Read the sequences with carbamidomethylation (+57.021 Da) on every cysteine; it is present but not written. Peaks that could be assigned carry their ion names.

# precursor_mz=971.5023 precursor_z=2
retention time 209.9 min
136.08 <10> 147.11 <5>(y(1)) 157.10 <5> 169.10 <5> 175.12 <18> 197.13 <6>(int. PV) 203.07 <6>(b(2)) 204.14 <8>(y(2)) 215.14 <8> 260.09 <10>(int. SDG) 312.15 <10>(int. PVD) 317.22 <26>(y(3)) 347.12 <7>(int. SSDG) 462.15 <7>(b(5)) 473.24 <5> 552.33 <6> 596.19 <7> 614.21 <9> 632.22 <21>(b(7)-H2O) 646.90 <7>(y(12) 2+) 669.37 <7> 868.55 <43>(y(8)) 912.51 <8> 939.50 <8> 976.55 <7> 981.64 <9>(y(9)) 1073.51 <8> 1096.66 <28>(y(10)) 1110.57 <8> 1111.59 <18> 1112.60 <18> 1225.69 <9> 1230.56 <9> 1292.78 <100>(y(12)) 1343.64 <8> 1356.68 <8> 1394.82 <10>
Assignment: DSSDGSTPVDLPLELVLGK - secure, 99%
Modifications: none
Calculated mass: 1940.9943 Da
Cleavages seen: 9 of 18
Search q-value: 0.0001
From protein: Phosphoribosylformylglycinamidine synthase (THAPSDRAFT_30301, B8CE77)
Position in protein: 610-628
Precursor neutral mass: 1940.990 Da
Residues the ladder does not order: D1-S2, S3-G5, S6-T7, P8-V9, P12-V16

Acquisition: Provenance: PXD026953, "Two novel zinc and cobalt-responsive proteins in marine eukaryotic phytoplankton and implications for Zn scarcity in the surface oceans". Recorded for this sample: organism: Thalassiosira pseudonana; strain: CCMP1335; material: whole cells; treatment: zinc added (no cobalt); time: log phase; medium: EDTA-buffered trace metal seawater medium. For digestion, trypsin was used. Acquisition instrument: Q Exactive.